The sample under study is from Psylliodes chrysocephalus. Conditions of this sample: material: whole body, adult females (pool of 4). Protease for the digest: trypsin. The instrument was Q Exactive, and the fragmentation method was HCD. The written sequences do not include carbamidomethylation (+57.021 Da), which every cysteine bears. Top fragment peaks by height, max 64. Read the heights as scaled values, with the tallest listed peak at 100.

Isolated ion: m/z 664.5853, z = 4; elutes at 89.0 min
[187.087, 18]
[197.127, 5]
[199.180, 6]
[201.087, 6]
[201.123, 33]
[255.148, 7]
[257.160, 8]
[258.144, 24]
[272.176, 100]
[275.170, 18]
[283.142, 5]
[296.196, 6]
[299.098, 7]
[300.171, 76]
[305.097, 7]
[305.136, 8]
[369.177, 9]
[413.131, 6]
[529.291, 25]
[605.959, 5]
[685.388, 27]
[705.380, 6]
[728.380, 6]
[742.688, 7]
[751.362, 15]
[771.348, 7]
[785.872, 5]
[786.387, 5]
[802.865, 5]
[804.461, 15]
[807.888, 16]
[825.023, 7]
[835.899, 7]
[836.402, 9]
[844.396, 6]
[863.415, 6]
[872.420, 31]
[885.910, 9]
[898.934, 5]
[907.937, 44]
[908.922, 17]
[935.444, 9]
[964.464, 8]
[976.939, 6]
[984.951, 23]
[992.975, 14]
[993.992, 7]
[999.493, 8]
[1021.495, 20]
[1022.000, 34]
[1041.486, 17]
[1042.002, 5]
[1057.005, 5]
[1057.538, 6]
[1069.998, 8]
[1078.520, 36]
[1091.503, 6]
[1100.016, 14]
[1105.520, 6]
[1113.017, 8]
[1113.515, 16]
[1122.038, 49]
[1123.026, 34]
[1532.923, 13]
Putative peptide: unidentified
Measured neutral mass: 2654.312 Da